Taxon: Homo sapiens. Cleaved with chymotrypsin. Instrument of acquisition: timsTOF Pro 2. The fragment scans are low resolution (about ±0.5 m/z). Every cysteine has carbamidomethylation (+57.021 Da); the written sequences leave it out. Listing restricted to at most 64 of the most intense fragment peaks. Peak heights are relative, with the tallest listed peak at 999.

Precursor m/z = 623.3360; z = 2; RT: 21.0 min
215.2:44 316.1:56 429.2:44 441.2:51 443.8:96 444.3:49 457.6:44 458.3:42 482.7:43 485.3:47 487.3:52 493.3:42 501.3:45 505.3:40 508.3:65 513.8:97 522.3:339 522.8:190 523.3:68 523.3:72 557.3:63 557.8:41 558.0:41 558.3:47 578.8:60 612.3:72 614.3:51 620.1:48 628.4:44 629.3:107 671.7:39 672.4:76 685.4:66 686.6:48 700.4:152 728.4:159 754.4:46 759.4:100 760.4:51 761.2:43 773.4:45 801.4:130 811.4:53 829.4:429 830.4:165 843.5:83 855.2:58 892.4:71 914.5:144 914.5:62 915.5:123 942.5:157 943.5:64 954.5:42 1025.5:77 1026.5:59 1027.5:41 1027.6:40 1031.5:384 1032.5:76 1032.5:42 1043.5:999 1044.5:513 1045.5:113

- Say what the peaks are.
    215.2 b2
  444.3 y8^2+
  487.3 b5
  522.3 b10^2+
  614.3 parent-H2O^2+
  629.3 y6-NH3
  700.4 a7
  728.4 b7
  759.4 y7
  760.4 y7 M+1
  843.5 b8
  914.5 b9
  1025.5 b10-H2O
  1031.5 y10
  1032.5 y10 M+1
  1043.5 b10
  1044.5 b10 M+1

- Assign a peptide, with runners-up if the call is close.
  1. TIGSKLQDAEIA (confidence 99%)

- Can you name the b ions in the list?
  b2, b5, b7, b8, b9 and b10.

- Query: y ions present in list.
  y7, y8 and y10.